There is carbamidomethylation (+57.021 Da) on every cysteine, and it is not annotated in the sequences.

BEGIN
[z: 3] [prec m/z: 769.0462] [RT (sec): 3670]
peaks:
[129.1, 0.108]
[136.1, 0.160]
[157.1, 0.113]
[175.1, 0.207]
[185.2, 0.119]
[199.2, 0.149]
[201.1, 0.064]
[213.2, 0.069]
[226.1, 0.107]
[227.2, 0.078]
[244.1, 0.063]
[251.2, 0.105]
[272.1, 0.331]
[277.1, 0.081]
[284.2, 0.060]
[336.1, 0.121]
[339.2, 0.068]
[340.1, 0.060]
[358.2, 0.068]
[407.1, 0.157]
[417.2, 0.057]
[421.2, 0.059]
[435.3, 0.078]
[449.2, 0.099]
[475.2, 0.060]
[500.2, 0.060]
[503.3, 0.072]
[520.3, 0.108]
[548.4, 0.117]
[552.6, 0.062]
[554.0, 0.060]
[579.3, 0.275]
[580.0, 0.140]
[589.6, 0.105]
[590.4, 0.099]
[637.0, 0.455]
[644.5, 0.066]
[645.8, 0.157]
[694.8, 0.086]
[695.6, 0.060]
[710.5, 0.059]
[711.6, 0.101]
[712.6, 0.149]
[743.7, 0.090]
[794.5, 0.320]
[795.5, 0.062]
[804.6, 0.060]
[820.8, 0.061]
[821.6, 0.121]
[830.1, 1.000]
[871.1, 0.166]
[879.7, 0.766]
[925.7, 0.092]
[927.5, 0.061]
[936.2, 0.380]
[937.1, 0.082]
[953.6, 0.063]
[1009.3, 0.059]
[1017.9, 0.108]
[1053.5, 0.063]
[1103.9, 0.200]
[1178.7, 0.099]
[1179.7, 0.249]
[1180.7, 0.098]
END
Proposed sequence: VGDYLVATVDDSTHQMEIRR
Certainty: 99%
Modifications: none
Elemental formula: C97H157N29O34S
Theoretical neutral mass: 2304.1168 Da
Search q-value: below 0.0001
Order taken from the database: S12-R19
Annotated peaks: y1 = 175.1, y9 2+ = 579.3, y10 2+ = 637.0, y11 2+ = 694.8, y12 2+ = 743.7, y13 2+ = 794.5, y14 2+ = 830.1, y15 2+ = 879.7, y16 2+ = 936.2, y17 2+ = 1017.9, y19 2+ = 1103.9, b2 = 157.1, b3 = 272.1, b4 = 435.3, b5 = 548.4, y8-NH3 = 1053.5, a2 = 129.1, a3 = 244.1, a4 = 407.1, a5 = 520.3, Imm-Y = 136.1

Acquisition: The analysed material came from Mycolicibacterium smegmatis. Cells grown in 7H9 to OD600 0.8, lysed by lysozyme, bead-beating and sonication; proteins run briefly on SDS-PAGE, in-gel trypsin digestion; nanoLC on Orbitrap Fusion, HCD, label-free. Experimental condition: material: whole cells; medium: Middlebrook 7H9; time: mid-exponential phase (OD600 0.8); genotype: wild type. The digesting enzyme was trypsin. The data come from Orbitrap Fusion. Fragment tolerance: 0.5 m/z.